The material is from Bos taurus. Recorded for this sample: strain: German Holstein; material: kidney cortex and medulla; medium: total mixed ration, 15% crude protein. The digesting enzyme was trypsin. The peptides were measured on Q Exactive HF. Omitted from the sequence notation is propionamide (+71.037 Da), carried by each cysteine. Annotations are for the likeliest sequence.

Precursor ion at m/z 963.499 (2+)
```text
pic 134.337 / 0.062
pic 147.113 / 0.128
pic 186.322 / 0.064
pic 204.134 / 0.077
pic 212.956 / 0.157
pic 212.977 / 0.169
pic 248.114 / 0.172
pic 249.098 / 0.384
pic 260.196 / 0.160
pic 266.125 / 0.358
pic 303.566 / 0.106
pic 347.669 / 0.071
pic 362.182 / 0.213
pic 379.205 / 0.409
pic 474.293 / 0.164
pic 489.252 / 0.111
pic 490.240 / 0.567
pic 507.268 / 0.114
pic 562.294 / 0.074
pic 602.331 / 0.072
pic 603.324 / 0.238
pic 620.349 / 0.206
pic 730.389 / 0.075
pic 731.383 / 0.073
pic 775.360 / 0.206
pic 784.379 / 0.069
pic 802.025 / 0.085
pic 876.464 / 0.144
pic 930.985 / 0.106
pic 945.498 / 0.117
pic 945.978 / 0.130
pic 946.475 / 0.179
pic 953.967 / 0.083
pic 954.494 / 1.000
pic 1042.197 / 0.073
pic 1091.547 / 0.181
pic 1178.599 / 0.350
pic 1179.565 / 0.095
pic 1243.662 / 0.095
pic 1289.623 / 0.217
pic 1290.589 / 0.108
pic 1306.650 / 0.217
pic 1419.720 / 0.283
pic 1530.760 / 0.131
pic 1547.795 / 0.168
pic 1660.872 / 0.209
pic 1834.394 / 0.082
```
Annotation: y1 +K (147.113), y2 +I (260.196), y4 +DV (474.293), y8 (876.464), y10 +SQ (1091.547), y11 +S (1178.599), y12 +Q (1306.650), y13 +I (1419.720), y14 +Q (1547.795), y15 +L (1660.872), b2 +QH (266.125), b3 +L (379.205), b4 +Q (507.268), b5 +I (620.349), b14++ (784.379), y12-NH3 (1289.623), y14-NH3 (1530.760), b2-H2O (248.114), b2-NH3 (249.098), b3-NH3 (362.182), b4-H2O (489.252), b4-NH3 (490.240), b5-H2O (602.331), b5-NH3 (603.324), b6-H2O (730.389), b6-NH3 (731.383), b14-H2O++ (775.360), precursor-H2O++ (954.494)
Putative peptide: QHLQIQSSQSSLDDVIK [99%]
Explained intensity: 77%
Backbone bonds with an ion: 11 of 16
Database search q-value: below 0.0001
Residues whose order the peaks leave open: Q1-H2, S8-Q9, S10-D13